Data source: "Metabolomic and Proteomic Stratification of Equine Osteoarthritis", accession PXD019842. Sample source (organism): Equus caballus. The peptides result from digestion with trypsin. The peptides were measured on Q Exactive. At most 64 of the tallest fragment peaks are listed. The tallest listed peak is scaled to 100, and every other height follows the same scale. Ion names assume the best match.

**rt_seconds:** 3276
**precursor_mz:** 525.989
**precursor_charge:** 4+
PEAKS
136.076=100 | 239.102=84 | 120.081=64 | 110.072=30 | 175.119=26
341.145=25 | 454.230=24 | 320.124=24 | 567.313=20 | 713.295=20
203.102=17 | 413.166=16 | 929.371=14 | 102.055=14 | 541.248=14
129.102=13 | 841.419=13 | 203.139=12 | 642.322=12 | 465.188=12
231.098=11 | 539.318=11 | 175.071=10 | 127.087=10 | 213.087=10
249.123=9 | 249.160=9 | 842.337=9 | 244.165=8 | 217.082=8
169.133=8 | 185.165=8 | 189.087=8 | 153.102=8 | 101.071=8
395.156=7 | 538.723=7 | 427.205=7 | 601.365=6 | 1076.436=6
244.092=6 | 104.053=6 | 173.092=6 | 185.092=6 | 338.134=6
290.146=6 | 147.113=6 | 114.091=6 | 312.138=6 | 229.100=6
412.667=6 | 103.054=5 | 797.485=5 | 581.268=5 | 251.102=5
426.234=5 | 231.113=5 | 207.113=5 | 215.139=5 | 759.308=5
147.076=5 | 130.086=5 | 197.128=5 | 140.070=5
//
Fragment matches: 175.119 y1, 290.146 y2, 427.205 y3, 541.248 y4, 713.295 y6, 842.337 y7, 929.371 y8, 465.188 y8 2+, 1076.436 y9, 538.723 y9 2+, 454.230 b4, 567.313 b5, 320.124 y5-NH3 2+, 412.667 y7-H2O 2+, 759.308 y13-NH3 2+, 426.234 a4, 539.318 a5, 341.145 internal-PDQ, 101.071 Q immonium, 102.055 E immonium, 104.053 M immonium, 110.072 H immonium, 120.081 F immonium
Peptide call: LPDQLPMTEFSEGDNHDR, 99%
Modifications: none | Molecular formula: C88H133N25O33S | Share of listed intensity explained: 42% | Cleavages seen: 10 of 17 | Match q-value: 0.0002 | From protein: Clusterin (CLU, Q29482) | Order taken from the database: L1-Q4, P6-E9, G13-D14